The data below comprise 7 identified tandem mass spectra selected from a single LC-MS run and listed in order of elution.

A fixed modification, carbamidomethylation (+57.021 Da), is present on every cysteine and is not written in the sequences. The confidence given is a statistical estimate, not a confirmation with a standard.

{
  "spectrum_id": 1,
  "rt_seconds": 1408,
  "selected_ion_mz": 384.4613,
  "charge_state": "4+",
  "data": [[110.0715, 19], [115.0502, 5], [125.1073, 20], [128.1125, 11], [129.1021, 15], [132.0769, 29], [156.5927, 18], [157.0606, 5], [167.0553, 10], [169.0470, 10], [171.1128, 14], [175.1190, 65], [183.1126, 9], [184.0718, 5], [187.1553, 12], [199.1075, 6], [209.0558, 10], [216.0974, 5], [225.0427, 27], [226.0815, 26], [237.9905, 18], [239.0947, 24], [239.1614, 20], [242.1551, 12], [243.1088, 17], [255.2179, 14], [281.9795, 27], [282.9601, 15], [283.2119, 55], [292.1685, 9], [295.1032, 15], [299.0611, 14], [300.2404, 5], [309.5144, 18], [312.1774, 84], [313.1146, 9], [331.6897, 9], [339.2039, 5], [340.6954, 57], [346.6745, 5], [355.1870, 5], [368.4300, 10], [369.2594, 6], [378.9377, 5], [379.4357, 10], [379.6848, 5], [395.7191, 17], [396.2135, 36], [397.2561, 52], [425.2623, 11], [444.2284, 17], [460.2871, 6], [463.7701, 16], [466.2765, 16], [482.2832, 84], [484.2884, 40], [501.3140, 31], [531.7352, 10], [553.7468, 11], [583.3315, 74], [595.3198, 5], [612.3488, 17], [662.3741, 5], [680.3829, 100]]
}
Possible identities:
1. (+42.01)-KINSQNQPTGIHR | 90%
Monoisotopic mass: 1533.8012 Da
Share of listed intensity explained: 48%
Interpreted peaks:
680.3829 y6
312.1774 y2
482.2832 y4
583.3315 y5
175.1190 y1
340.6954 y6²⁺
396.2135 y7-NH3²⁺
110.0715 immonium H
156.5927 y2²⁺
395.7191 y7-H2O²⁺
243.1088 int QN
171.1128 b1
425.2623 y3
292.1685 y5²⁺
331.6897 y6-H2O²⁺
199.1075 int PT
662.3741 y6-H2O
595.3198 b5-H2O
216.0974 int SQ
355.1870 b6-H2O²⁺

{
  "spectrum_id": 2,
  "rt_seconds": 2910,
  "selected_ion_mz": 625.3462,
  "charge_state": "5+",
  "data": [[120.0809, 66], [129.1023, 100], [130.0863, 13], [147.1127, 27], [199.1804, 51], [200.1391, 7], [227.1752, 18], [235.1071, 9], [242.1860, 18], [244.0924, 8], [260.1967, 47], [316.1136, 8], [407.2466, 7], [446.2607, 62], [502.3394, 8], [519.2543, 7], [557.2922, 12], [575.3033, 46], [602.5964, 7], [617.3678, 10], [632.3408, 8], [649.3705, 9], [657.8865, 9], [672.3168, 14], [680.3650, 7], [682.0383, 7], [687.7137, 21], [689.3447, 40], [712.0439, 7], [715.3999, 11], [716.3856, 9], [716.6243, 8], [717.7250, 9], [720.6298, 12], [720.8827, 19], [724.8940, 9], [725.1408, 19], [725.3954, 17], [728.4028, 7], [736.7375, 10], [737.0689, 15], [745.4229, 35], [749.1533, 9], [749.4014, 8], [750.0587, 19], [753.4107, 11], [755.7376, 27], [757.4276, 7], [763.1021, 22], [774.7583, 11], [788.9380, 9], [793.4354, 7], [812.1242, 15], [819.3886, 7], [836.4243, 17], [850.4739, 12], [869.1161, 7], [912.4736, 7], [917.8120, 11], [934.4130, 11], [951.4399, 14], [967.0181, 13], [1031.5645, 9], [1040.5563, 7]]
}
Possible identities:
1. LLKFDQLNIQRTQKKAFVDFNEGEIK | 99%
Monoisotopic mass: 3121.6924 Da
Share of listed intensity explained: 65%
Interpreted peaks:
129.1023 y1-H2O
120.0809 immonium F
446.2607 y4
199.1804 a2
260.1967 y2
575.3033 y5
689.3447 y6
745.4229 b6
755.7376 y19³⁺
147.1127 y1
763.1021 b19³⁺
242.1860 y2-H2O
227.1752 b2
812.1242 b20³⁺
672.3168 y6-NH3
951.4399 y8
130.0863 y1-NH3
557.2922 y5-H2O
934.4130 y8-NH3
617.3678 b5
717.7250 y18³⁺
502.3394 b4
244.0924 int DQ
316.1136 int EGE
519.2543 int KFDQ
819.3886 y7-NH3
728.4028 b6-NH3
200.1391 int KA
793.4354 y20³⁺

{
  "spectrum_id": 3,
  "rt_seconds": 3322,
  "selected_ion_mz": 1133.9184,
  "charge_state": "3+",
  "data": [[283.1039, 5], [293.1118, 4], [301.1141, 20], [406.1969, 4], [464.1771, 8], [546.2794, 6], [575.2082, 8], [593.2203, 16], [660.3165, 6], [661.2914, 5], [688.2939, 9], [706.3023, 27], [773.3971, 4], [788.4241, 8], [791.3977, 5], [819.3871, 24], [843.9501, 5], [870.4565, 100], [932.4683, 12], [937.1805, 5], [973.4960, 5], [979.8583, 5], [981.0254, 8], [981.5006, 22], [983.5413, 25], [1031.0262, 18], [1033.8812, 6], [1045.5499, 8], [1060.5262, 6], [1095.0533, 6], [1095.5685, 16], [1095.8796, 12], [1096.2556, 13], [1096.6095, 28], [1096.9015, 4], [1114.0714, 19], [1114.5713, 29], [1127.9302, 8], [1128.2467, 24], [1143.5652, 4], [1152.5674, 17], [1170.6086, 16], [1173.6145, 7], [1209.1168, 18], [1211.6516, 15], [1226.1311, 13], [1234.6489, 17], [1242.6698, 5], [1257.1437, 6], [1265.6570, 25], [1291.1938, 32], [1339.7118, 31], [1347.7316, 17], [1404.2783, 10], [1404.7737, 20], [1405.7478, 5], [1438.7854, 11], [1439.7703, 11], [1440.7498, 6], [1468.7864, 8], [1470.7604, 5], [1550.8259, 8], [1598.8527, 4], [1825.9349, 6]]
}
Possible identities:
1. N(+0.98)GQYELIIQLHEKEQHVQDIIPINSHFR | 98%
Monoisotopic mass: 3398.7371 Da
Share of listed intensity explained: 87%
Interpreted peaks:
870.4565 y7
1291.1938 y21²⁺
1339.7118 y11
1114.5713 y18²⁺+i
1096.6095 y9
706.3023 b6
1265.6570 b21²⁺
983.5413 y8
1128.2467 precursor-NH3³⁺
819.3871 b7
981.5006 b16²⁺
1404.7737 y23²⁺+i
301.1141 b3
1114.0714 y18²⁺
1031.0262 b17²⁺
1209.1168 b20²⁺
1152.5674 b19²⁺
1234.6489 y20²⁺
1347.7316 y22²⁺
593.2203 b5
1170.6086 y19²⁺
1211.6516 y10
1226.1311 y20-NH3²⁺
932.4683 b8
1438.7854 y12
1404.2783 y23²⁺
688.2939 b6-H2O
575.2082 b5-H2O
1045.5499 y17²⁺
1127.9302 precursor-H2O³⁺
788.4241 y13²⁺
1468.7864 y24²⁺
464.1771 b4
981.0254 y16²⁺
1173.6145 b10
546.2794 y4
1033.8812 y25³⁺
1257.1437 b21-NH3²⁺
660.3165 y5
1060.5262 b9
1095.0533 b18²⁺
791.3977 a7
283.1039 b3-H2O
843.9501 y14-NH3²⁺
406.1969 int YEL
1143.5652 b19-H2O²⁺
293.1118 int YE
773.3971 y6

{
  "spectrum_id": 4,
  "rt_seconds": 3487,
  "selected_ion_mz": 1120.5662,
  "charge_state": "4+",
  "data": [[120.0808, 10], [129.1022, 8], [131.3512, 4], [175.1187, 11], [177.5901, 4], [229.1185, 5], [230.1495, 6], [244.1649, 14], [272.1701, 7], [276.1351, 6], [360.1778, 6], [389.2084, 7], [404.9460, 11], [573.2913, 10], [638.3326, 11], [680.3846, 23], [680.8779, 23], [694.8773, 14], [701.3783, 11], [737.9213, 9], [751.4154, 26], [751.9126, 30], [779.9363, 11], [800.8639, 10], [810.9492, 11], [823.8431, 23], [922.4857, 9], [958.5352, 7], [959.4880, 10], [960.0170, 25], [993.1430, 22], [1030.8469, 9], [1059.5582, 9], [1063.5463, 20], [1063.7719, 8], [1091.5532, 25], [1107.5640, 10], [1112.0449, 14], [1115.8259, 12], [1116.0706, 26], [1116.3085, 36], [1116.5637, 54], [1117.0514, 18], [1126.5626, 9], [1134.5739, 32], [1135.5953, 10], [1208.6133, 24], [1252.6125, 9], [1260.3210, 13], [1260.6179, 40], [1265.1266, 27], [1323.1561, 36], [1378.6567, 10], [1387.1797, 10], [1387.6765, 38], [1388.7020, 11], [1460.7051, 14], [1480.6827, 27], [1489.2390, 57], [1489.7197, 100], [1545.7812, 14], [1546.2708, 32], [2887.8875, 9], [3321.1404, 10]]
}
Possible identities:
1. LDTKDKPSVFSGLLGFEDNFSSMNLDKKINSQNQPTGIHR as its M+1 isotope | 90%
Monoisotopic mass: 4477.2336 Da
Share of listed intensity explained: 49%
Interpreted peaks:
1489.2390 y26²⁺
1116.5637 y30³⁺
1387.6765 y24²⁺+i
1546.2708 y27²⁺+i
1134.5739 y20²⁺
751.9126 b14²⁺+i
1265.1266 y22²⁺
1480.6827 y26-NH3²⁺
751.4154 b14²⁺
1116.0706 precursor-NH3⁴⁺
680.3846 y6
993.1430 y26³⁺
694.8773 b13²⁺
1460.7051 y25²⁺
1545.7812 y27²⁺
1115.8259 precursor-H2O⁴⁺
810.9492 y14²⁺
175.1187 y1
779.9363 b15²⁺
638.3326 b12²⁺
701.3783 b6
1387.1797 y24²⁺
120.0808 immonium F
573.2913 b5
1378.6567 y24-NH3²⁺
1030.8469 y27³⁺
922.4857 y8
230.1495 int TK
229.1185 b2

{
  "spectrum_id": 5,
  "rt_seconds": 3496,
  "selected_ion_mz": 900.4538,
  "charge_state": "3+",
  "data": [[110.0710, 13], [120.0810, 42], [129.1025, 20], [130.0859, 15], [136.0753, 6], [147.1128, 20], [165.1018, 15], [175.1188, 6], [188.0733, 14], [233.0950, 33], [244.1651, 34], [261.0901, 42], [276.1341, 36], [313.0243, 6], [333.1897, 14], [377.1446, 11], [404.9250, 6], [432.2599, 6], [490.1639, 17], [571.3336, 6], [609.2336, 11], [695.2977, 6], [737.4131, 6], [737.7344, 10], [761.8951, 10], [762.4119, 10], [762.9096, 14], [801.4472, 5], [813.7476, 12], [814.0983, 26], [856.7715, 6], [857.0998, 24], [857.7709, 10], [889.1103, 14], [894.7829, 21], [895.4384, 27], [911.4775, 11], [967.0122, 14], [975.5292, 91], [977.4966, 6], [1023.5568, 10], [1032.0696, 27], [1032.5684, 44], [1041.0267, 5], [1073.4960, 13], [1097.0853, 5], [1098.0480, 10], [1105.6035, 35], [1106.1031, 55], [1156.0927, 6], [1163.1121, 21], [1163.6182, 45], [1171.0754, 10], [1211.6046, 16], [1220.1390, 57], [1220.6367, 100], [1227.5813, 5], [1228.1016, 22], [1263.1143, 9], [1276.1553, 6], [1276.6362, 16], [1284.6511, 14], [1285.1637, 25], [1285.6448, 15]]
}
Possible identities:
1. MENDFLPSLELSRREFVFENVK | 90%
Monoisotopic mass: 2698.3425 Da
Share of listed intensity explained: 65%
Interpreted peaks:
1220.6367 y20²⁺+i
975.5292 y16²⁺
1220.1390 y20²⁺
1106.1031 y18²⁺+i
1163.6182 y19²⁺+i
1032.5684 y17²⁺+i
120.0810 immonium F
261.0901 b2
1105.6035 y18²⁺
233.0950 a2
1032.0696 y17²⁺
1285.1637 y21²⁺+i
894.7829 precursor-NH3³⁺
1163.1121 y19²⁺
147.1128 y1
129.1025 y1-H2O
490.1639 b4
1211.6046 y20-NH3²⁺
130.0859 y1-NH3
762.9096 y12²⁺+i
967.0122 y16-NH3²⁺
1284.6511 y21²⁺
377.1446 int NDF
762.4119 y12²⁺
1023.5568 y17-NH3²⁺
856.7715 y21³⁺
1276.1553 y21-NH3²⁺
1097.0853 y18-NH3²⁺
1227.5813 b20²⁺

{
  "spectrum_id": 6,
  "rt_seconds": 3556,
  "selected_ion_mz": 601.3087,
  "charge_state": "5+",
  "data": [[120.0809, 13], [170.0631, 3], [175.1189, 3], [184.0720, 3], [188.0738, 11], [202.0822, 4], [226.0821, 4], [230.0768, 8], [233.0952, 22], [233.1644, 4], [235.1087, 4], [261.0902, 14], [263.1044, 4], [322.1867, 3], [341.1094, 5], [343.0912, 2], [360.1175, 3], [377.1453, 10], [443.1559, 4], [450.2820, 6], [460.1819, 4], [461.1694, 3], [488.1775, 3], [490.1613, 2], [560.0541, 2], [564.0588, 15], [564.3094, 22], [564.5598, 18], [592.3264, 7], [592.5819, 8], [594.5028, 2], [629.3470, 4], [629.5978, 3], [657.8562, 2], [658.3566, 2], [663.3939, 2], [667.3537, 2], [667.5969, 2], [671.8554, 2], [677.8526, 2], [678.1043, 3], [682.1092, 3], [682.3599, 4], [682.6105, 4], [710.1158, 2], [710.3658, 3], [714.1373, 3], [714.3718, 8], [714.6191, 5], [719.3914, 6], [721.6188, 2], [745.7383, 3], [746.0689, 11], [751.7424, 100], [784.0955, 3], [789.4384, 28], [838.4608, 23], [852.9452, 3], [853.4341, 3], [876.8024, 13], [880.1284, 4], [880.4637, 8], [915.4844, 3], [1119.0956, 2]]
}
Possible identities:
1. MENDFLPSLELSRREFVFENVKFR | 90%
Monoisotopic mass: 3001.5120 Da
Share of listed intensity explained: 54%
Interpreted peaks:
751.7424 y18³⁺
789.4384 y19³⁺
838.4608 y20³⁺
233.0952 a2
261.0902 b2
120.0809 immonium F
876.8024 y21³⁺
377.1453 int NDF
230.0768 int ND
719.3914 y17³⁺
450.2820 y3
235.1087 int DF-CO
202.0822 int ND-CO
263.1044 int DF
175.1189 y1
322.1867 y2
490.1613 b4
663.3939 y5

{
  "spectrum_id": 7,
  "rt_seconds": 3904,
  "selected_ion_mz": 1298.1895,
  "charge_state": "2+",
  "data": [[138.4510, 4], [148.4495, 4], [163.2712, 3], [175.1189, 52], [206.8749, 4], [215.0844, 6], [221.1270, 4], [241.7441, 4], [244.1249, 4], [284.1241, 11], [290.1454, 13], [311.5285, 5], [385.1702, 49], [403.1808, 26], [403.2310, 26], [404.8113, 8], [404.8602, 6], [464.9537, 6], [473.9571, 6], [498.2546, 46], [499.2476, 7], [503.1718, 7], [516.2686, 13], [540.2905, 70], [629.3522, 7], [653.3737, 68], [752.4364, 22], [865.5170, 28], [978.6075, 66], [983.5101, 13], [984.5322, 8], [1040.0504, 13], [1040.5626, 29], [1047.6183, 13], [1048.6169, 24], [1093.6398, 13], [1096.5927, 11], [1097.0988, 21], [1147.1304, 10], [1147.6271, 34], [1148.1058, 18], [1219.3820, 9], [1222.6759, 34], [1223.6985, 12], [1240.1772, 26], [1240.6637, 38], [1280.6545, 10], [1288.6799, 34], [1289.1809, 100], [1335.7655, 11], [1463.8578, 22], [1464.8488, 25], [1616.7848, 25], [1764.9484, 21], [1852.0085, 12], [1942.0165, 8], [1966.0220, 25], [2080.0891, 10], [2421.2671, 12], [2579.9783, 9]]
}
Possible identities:
1. DSVTILNSGEDKIEDILVLHLDR as its M+1 isotope | 90%
Monoisotopic mass: 2593.3599 Da
Share of listed intensity explained: 78%
Interpreted peaks:
1289.1809 precursor-NH3²⁺
540.2905 y4
653.3737 y5
978.6075 y8
175.1189 y1
385.1702 b4-H2O
498.2546 b5-H2O
1288.6799 precursor-H2O²⁺
1222.6759 y10
1147.6271 y20²⁺+i
865.5170 y7
403.2310 y3
1240.1772 y22²⁺
403.1808 b4
1464.8488 y12+i
1616.7848 b15
1966.0220 y17
752.4364 y6
1463.8578 y12
1764.9484 y15
1097.0988 b20²⁺+i
1040.0504 y18²⁺
516.2686 b5
1093.6398 y9
983.5101 y17²⁺
290.1454 y2
1852.0085 y16
1096.5927 b20²⁺
284.1241 b3-H2O
1335.7655 y11
1147.1304 y20²⁺
1942.0165 b18
629.3522 b6

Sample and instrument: Material from Homo sapiens was analysed. The digestion used trypsin. Fragmentation was carried out by HCD.